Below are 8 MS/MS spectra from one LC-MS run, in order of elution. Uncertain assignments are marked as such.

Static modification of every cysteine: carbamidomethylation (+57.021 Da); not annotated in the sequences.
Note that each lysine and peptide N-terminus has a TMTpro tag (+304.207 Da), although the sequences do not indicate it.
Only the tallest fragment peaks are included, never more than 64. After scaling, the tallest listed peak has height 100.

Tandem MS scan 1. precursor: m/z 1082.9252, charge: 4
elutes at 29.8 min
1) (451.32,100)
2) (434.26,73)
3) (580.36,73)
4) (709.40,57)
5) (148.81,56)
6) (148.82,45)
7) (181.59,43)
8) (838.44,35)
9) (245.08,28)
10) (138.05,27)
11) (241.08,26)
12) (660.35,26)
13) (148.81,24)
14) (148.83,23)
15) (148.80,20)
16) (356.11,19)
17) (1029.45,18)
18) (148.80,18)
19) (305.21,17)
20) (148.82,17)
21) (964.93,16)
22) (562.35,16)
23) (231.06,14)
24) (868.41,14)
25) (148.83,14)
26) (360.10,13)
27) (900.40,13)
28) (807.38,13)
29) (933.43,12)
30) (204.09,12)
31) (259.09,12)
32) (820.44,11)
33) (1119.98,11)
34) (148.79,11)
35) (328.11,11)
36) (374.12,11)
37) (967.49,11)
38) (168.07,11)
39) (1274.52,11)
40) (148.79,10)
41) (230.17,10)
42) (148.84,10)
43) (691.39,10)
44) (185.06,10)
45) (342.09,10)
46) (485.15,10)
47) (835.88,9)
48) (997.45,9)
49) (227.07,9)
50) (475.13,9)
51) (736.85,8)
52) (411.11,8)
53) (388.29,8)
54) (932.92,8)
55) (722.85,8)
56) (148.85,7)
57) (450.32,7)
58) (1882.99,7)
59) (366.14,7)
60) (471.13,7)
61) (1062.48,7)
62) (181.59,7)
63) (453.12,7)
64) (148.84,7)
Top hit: EPEM[Oxidation]PGPREES[Phospho]EEEEEDDEDDDEEDEEEEK
Match confidence: 90%
Annotation:
227.07 internal ED-H2O
231.06 internal DD
241.08 internal EE-H2O
245.08 internal ED
259.09 internal EE
305.21 cleaved tag
342.09 internal EDD-H2O
356.11 internal EED-H2O
360.10 internal EDD
374.12 internal EED
434.26 b1
451.32 y1
475.13 internal DDED
562.35 y2-H2O
580.36 y2
660.35 b3
691.39 y3-H2O
709.40 y3
736.85 b10++
807.38 b4
820.44 y4-H2O
835.88 b12-H3PO4++
838.44 y4
900.40 b13-H3PO4++
964.93 b14-H3PO4++
967.49 y5
1029.45 b15-H3PO4++

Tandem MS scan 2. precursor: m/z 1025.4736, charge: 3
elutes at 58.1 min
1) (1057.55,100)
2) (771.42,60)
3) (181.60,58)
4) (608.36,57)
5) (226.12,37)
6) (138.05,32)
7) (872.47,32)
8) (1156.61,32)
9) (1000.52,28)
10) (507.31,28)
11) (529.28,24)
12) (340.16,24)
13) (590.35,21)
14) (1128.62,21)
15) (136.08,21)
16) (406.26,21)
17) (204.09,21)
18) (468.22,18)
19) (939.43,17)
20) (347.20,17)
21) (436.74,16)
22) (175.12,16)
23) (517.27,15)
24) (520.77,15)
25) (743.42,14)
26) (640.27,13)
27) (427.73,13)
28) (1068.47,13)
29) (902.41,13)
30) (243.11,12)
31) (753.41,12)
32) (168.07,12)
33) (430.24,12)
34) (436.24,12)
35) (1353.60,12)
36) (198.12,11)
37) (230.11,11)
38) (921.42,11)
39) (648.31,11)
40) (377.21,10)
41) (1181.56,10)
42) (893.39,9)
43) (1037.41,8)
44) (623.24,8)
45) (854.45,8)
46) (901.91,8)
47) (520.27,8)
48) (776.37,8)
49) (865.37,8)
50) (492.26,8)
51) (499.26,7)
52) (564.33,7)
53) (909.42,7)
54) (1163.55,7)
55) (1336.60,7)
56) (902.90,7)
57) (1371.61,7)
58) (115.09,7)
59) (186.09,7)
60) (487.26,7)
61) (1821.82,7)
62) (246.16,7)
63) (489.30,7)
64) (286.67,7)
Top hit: TTTYTQGVPQNQGDLEYQMST[Phospho]TAR
Match confidence: 85%
Alternative assignments: TTTYTQGVPQNQGDLEYQMS[Phospho]TTAR, probability 10%
Annotation under the best match:
136.08 imm Y
175.12 y1
186.09 internal QG
198.12 internal PQ-CO
226.12 internal PQ
230.11 internal TQ
243.11 internal QN
246.16 y2
340.16 internal PQN
347.20 y3
406.26 b1
430.24 y4-H3PO4
468.22 internal PQNQ
489.30 b2-H2O
507.31 b2
517.27 y5-H3PO4
590.35 b3-H2O
608.36 b3
640.27 y10++
648.31 y6-H3PO4
743.42 a4
753.41 b4-H2O
771.42 b4
776.37 y7-H3PO4
854.45 b5-H2O
872.47 b5
939.43 y8-H3PO4
1000.52 b6
1037.41 y8
1057.55 b7
1068.47 y9-H3PO4
1128.62 a8
1156.61 b8
1181.56 y10-H3PO4
1353.60 y12-H3PO4

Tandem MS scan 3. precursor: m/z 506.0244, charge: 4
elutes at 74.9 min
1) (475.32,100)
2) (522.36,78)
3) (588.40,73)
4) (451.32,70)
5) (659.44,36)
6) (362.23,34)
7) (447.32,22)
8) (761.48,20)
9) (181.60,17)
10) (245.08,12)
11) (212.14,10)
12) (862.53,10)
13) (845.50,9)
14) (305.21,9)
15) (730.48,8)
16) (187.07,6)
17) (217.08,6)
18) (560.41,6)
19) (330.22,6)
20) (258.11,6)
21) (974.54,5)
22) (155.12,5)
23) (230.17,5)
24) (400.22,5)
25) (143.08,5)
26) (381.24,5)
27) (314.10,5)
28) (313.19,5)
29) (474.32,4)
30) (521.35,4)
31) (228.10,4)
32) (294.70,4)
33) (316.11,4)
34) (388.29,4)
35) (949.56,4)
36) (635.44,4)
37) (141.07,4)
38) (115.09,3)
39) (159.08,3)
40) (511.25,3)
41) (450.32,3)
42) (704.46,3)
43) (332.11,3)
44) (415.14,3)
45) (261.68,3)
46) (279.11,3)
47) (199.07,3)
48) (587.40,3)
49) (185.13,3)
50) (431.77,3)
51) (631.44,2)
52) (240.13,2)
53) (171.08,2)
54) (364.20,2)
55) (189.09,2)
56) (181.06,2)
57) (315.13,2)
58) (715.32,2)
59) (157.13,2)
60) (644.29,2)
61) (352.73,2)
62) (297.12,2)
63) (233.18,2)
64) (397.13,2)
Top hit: GILAADESTGS[Phospho]IAK
Match confidence: 99%
Annotation:
115.09 internal AA-CO
141.07 internal TG-H2O
143.08 internal AA
157.13 internal LA-CO
159.08 internal TG
171.08 internal ST-H2O
185.13 internal LA
187.07 internal AD
189.09 internal ST
199.07 internal ES-H2O
217.08 internal ES
245.08 internal DE
258.11 internal AAD
261.68 y2++
305.21 cleaved tag
314.10 internal DES-H2O
316.11 internal ADE
332.11 internal DES
352.73 y4-H3PO4++
362.23 b1
381.24 y5-H3PO4++
431.77 y6-H3PO4++
447.32 a2
451.32 y1
475.32 b2
522.36 y2
560.41 a3
588.40 b3
631.44 a4
635.44 y3
659.44 b4
704.46 y4-H3PO4
730.48 b5
761.48 y5-H3PO4
845.50 b6
862.53 y6-H3PO4
949.56 y7-H3PO4
974.54 b7

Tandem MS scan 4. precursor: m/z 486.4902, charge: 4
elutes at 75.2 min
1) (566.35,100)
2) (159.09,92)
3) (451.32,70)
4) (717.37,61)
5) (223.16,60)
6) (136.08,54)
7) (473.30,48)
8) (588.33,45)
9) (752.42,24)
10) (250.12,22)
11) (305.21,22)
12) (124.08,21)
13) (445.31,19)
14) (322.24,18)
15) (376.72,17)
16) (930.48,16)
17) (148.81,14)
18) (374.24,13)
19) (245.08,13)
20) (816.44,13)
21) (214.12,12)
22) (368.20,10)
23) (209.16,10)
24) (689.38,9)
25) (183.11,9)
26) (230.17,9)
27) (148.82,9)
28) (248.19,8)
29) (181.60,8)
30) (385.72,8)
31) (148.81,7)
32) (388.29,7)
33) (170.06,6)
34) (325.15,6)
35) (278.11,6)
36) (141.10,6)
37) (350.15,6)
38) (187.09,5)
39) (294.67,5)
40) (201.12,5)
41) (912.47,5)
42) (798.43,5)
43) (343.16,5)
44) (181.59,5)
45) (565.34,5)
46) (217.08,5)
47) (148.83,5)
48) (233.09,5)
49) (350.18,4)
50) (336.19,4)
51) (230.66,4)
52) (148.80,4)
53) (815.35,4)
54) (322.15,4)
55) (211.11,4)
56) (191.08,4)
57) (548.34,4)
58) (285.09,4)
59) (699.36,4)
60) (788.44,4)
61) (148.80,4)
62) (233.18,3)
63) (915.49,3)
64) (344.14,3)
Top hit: S[Phospho]VDEVNYWDK
Match confidence: 99%
Annotation:
136.08 imm Y
159.09 imm W
214.12 internal VN
217.08 internal DE-CO
245.08 internal DE
250.12 internal NY-CO
278.11 internal NY
305.21 cleaved tag
322.15 internal YW-CO
325.15 internal EVN-H2O
343.16 internal EVN
344.14 internal VDE
350.15 internal YW
368.20 y3-NH3++
376.72 y3++
451.32 y1
473.30 b2-H3PO4
548.34 y2-H2O
566.35 y2
588.33 b3-H3PO4
717.37 b4-H3PO4
752.42 y3
815.35 b4
816.44 b5-H3PO4
915.49 y4
930.48 b6-H3PO4

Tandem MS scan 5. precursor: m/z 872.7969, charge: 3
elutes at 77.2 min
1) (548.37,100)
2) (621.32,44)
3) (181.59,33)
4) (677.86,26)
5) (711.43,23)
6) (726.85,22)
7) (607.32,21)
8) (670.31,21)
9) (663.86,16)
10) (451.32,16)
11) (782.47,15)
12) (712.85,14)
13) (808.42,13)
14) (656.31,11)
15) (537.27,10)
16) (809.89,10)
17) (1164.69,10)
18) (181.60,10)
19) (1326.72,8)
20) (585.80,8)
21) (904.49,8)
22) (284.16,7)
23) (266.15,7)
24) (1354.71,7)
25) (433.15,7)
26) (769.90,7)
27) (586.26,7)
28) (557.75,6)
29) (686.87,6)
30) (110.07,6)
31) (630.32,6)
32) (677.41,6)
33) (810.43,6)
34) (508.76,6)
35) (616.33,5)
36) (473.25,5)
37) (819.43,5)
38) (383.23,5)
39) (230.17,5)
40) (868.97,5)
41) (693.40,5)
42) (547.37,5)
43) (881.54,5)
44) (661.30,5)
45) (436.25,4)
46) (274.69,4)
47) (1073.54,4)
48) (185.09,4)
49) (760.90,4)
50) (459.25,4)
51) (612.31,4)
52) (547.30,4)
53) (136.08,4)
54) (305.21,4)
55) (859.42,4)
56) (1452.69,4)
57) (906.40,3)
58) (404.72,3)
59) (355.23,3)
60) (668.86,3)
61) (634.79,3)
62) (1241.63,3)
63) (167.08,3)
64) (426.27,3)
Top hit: RYS[Phospho]DHAGPAIPSVVAYPK
Match confidence: 99%
Annotation:
110.07 imm H
136.08 imm Y
167.08 internal PS-H2O
185.09 internal PS
266.15 internal PSV-H2O
274.69 y2++
284.16 internal PSV
305.21 cleaved tag
383.23 y4-NH3++
404.72 b4-H3PO4++
451.32 y1
473.25 b5-H3PO4++
508.76 b6-H3PO4++
537.27 b7-H3PO4++
548.37 y2
557.75 b6++
585.80 b8-H3PO4++
586.26 b7++
621.32 b9-H3PO4++
634.79 b8++
661.30 b9-H2O++
670.31 b9++
677.86 b10-H3PO4++
693.40 b3-H3PO4
711.43 y3
726.85 b10++
769.90 b12-H3PO4++
782.47 y4
808.42 b4-H3PO4
809.89 b12-H2O++
819.43 b13-H3PO4++
859.42 b13-H2O++
868.97 b14-H3PO4++
881.54 y5
904.49 b15-H3PO4++
906.40 b4
1073.54 b7-H3PO4
1164.69 y8
1241.63 b9-H3PO4
1354.71 b10-H3PO4
1452.69 b10

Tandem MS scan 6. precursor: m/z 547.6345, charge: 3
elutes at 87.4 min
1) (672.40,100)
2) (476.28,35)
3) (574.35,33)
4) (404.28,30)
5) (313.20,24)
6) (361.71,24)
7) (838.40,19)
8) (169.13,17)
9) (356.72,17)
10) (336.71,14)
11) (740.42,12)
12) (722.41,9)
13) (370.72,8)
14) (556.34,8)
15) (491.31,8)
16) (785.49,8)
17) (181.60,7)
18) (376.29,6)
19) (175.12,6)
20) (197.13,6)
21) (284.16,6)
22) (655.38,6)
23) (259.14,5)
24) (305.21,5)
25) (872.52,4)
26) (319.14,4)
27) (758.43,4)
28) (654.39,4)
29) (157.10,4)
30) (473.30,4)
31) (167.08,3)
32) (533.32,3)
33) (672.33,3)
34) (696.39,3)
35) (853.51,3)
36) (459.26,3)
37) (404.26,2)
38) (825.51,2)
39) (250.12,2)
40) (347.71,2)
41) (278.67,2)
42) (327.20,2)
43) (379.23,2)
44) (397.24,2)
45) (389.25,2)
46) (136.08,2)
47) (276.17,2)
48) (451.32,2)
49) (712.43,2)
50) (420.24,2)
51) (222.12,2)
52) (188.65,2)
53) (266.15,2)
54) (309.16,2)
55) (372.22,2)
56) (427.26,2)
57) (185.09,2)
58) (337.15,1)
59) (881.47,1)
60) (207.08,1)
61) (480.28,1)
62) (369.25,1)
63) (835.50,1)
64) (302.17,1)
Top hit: VST[Phospho]PSLPVSLTR
Match confidence: 95%
Annotation:
157.10 internal PS-CO
167.08 internal PS-H2O
169.13 internal PV-CO
175.12 y1
185.09 internal PS
197.13 internal PV
259.14 y2-NH3
266.15 internal PVS-H2O
276.17 y2
284.16 internal PVS
302.17 internal SLT
305.21 cleaved tag
336.71 y6++
372.22 y3-NH3
376.29 a1
389.25 y3
397.24 internal SLPV
404.28 b1
459.26 y4-NH3
473.30 b2-H2O
476.28 y4
491.31 b2
574.35 b3-H3PO4
654.39 y6-H2O
655.38 y6-NH3
672.33 b3
672.40 y6
758.43 b5-H3PO4
785.49 y7
838.40 b5-H2O
872.52 y8

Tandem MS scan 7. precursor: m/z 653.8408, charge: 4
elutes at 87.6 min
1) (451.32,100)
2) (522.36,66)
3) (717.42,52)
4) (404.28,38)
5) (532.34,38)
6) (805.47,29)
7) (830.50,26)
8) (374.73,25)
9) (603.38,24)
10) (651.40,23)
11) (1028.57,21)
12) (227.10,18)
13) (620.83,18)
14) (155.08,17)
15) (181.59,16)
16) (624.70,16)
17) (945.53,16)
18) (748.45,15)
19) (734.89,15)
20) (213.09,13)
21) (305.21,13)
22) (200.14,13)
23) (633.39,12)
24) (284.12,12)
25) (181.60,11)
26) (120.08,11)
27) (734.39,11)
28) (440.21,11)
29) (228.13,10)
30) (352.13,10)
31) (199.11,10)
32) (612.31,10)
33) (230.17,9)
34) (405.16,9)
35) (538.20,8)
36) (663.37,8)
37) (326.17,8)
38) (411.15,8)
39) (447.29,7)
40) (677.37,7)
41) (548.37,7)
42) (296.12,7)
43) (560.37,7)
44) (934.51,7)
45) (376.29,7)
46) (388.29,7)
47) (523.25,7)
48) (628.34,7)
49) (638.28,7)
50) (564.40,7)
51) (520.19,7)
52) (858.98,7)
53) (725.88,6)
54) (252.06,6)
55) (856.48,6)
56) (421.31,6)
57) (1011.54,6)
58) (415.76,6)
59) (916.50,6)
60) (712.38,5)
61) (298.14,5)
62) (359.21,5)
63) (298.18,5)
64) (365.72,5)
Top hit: VQANLDT[Phospho]PDINIEGPEAK
Match confidence: 99%
Annotation:
155.08 internal GP
199.11 internal PE-CO
200.14 internal NL-CO
213.09 internal PD
227.10 internal PE
228.13 internal NL
284.12 internal EGP
298.14 internal PEA
305.21 cleaved tag
326.17 internal PDI
365.72 y4-H2O++
374.73 y4++
376.29 a1
404.28 b1
440.21 internal PDIN
451.32 y1
522.36 y2
532.34 b2
603.38 b3
633.39 y3-H2O
651.40 y3
717.42 b4
748.45 y4
805.47 y5
830.50 b5
916.50 y6-H2O
934.51 y6
945.53 b6
1028.57 b7-H3PO4

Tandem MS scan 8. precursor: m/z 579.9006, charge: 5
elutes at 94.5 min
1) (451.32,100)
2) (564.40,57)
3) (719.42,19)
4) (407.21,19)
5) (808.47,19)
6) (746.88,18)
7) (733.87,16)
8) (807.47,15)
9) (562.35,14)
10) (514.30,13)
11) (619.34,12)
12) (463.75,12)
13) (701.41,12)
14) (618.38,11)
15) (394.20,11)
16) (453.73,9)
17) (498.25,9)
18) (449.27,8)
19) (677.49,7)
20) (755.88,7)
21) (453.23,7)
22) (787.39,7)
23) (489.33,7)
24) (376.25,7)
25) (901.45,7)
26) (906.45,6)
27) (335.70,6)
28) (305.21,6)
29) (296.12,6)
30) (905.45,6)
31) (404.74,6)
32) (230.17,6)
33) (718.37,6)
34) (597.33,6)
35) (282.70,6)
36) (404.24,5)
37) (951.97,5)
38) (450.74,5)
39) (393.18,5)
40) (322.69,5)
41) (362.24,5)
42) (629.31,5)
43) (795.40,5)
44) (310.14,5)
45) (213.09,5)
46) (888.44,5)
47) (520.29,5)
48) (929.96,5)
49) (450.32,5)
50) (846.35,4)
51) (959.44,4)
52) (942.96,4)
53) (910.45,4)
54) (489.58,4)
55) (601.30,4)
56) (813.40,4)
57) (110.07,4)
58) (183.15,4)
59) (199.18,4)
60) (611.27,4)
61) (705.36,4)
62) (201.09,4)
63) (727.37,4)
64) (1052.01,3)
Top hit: GSTS[Phospho]PDLLMHQGPPDTAEIIK
Match confidence: 75%
Alternative assignments: GST[Phospho]SPDLLMHQGPPDTAEIIK, probability 15%
Annotation under the best match:
110.07 imm H
282.70 y2++
305.21 cleaved tag
310.14 internal PPD
362.24 b1
449.27 b2
451.32 y1
564.40 y2
611.27 internal PPDTAE
619.34 b4-H3PO4
677.49 y3
727.37 b11-H3PO4++
755.88 b12-H3PO4++
910.45 b15-H3PO4++
959.44 b15++

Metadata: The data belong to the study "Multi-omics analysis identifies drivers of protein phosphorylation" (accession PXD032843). Sample origin: Mus musculus. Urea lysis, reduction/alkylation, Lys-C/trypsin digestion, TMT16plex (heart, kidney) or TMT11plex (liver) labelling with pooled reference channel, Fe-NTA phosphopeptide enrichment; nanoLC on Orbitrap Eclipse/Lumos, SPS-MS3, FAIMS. Experimental condition: strain: Collaborative Cross strains (mixed in multiplex); material: heart; treatment: fasted 6 hours; extract: Fe-NTA phosphopeptide enrichment; multiplexed samples: male and female mice of 58 Collaborative Cross strains plus pooled reference. Enzymatic digestion was performed using trypsin. The spectra were recorded with HCD fragmentation.